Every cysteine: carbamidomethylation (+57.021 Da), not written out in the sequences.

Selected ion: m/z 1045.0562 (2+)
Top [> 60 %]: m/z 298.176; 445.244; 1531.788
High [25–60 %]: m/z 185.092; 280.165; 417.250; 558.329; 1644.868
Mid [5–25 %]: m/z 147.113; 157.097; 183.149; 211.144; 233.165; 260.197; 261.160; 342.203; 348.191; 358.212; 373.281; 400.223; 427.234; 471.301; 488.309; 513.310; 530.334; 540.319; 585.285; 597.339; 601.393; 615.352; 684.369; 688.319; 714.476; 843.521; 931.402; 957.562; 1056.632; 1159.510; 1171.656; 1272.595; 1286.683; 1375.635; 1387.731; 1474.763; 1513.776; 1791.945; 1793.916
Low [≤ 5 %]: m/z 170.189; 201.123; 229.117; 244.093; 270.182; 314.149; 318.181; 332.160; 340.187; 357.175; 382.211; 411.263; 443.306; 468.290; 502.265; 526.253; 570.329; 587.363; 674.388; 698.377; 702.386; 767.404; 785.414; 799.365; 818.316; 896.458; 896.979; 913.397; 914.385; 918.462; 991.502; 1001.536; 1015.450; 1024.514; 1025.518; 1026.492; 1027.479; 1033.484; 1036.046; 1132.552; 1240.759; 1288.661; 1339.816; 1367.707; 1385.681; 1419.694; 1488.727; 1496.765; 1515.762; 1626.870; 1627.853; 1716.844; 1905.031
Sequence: SPIFLGSTDDVNEILDIIK 0.99
Molecular formula: C94H153N21O32
Theoretical neutral mass: 2088.0991 Da
Error: -0.6 ppm
Organism: Psylliodes chrysocephalus
Observed mass: 2088.098 Da
Order not shown by the fragments: none
Fragment assignments: 1531.788 [y_14]; 445.244 [b_4]; 298.176 [b_3]; 417.250 [a_4]; 558.329 [b_5]; 1644.868 [y_15]; 185.092 [b_2]; 280.165 [b_3-H2O]; 1474.763 [y_13]; 530.334 [a_5]; 1387.731 [y_12]; 183.149 [internal PI-CO]; 601.393 [y_5]; 1791.945 [y_16]; 157.097 [a_2]; 488.309 [y_4]; 358.212 [internal PIF]; 211.144 [internal PI]; 957.562 [y_8]; 233.165 [internal IF-CO]; 1286.683 [y_11]; 260.197 [y_2]; 261.160 [internal IF]; 1171.656 [y_10]; 714.476 [y_6]; 615.352 [b_6]; 373.281 [y_3]; 1056.632 [y_9]; 427.234 [b_4-H2O]; 540.319 [b_5-H2O]; 147.113 [y_1]; 597.339 [b_6-H2O]; 1513.776 [y_14-H2O]; 1375.635 [b_13]; 684.369 [b_7-H2O]; 342.203 [internal ILD]; 843.521 [y_7]; 1132.552 [b_11]; 244.093 [internal NE]; 1033.484 [b_10]; 702.386 [b_7]; 357.175 [internal NEI]; 318.181 [internal FLG]; 1905.031 [y_17]; 1036.046 [precursor-H2O²⁺]; 1716.844 [b_16]; 229.117 [internal LD]; 918.462 [b_9]; 201.123 [internal LD-CO]; 270.182 [a_3]; 1001.536 [y_18²⁺]; 1488.727 [b_14]; 674.388 [a_7]; 785.414 [b_8-H2O]; 1627.853 [y_15-NH3]; 1626.870 [y_15-H2O]

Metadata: The biological material was derived from Psylliodes chrysocephalus. Digestion enzyme: trypsin. Instrument: Q Exactive (fragmentation by HCD).